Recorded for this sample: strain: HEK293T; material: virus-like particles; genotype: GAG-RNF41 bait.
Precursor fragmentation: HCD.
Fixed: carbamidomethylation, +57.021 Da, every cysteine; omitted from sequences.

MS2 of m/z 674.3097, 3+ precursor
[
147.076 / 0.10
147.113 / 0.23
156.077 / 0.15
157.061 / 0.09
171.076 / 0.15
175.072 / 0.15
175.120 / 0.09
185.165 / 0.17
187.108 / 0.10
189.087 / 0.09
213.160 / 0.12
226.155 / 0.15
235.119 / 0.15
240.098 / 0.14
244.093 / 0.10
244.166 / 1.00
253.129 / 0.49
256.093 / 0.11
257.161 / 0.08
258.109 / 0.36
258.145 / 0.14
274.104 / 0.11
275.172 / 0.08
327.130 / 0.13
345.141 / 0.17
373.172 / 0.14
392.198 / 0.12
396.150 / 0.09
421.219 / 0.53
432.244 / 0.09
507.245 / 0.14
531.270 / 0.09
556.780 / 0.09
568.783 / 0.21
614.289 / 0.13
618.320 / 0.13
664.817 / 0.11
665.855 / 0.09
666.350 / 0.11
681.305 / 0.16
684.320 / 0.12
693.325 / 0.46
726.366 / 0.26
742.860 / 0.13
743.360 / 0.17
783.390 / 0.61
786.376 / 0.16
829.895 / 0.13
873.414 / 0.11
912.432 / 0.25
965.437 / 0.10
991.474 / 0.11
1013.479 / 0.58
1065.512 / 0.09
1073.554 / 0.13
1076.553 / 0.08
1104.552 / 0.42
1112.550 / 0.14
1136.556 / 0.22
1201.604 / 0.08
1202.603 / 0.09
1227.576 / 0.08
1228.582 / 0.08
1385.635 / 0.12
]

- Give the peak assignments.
  * 147.076 = a2
* 156.077 = y1
* 157.061 = b2-H2O
* 171.076 = int ST-H2O
* 175.072 = b2
* 187.108 = int SV
* 189.087 = int ST
* 235.119 = y2-H2O
* 253.129 = y2
* 256.093 = int GTD-H2O
* 258.109 = b3-H2O
* 258.145 = int VGT
* 274.104 = int GTD
* 345.141 = b4-H2O
* 373.172 = int VGTD
* 392.198 = y8²⁺
* 421.219 = y4
* 507.245 = y10²⁺
* 556.780 = y11²⁺
* 614.289 = y12²⁺
* 664.817 = y13²⁺
* 684.320 = y14-H2O²⁺
* 693.325 = y14²⁺
* 726.366 = y7
* 742.860 = y15²⁺
* 743.360 = y15²⁺+i
* 783.390 = y8
* 786.376 = y16²⁺
* 829.895 = y17²⁺
* 873.414 = y18²⁺
* 912.432 = y9
* 1013.479 = y10
* 1112.550 = y11
* 1227.576 = y12
* 1228.582 = y12+i
* 1385.635 = y14

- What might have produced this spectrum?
  * SSTSSSVGTDVTEGPAHPAPH | near certain, 99%

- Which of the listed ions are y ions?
  y1, y2, y4, y7, y8, y9, y10, y11, y12, y13, y14, y15, y16, y17 and y18.

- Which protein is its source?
  Neuron navigator 1 (NAV1, Q8NEY1), residues 1270 to 1290.

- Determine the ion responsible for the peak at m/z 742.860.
  m/z 742.860 corresponds to y15²⁺, i.e. the last 15 residues (VGTDVTEGPAHPAPH), charge 2+.

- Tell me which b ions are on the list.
  b2.